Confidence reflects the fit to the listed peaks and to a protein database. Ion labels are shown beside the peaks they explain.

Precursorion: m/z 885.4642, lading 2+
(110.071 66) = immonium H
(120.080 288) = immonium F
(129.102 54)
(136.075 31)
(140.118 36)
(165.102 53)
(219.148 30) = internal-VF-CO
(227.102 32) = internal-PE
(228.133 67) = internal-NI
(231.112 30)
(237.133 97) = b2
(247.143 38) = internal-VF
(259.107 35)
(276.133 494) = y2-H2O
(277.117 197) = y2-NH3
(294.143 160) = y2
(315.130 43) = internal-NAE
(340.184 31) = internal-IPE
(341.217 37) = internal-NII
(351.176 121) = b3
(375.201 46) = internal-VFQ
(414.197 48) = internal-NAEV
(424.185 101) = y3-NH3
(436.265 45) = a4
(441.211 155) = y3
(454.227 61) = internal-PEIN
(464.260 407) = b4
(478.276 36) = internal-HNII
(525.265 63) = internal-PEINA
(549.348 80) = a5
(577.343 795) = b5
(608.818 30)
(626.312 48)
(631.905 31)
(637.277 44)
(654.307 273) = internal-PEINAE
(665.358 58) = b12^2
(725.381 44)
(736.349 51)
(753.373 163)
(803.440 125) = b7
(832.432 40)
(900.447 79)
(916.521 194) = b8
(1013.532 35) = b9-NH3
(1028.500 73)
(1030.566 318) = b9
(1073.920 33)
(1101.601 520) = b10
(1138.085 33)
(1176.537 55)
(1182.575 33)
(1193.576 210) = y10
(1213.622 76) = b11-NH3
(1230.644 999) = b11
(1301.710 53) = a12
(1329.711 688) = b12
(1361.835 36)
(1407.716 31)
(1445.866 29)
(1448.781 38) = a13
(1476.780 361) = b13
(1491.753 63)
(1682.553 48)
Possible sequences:
  VHNIIPEINAEVFQF [almost certain]
PTMs: none
Mass error: -0.5 ppm
Share of listed intensity explained: 86%
Cleavages seen: 11 of 14
Source protein: Leucine-rich repeats and immunoglobulin-like domains protein 2 (LRIG2, E1BIT3)
Residues: 140-154
Order not shown by the fragments: V1-H2, P6-E7, Q14-F15

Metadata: The sample was sourced from Bos taurus. The samples were not digested with a protease.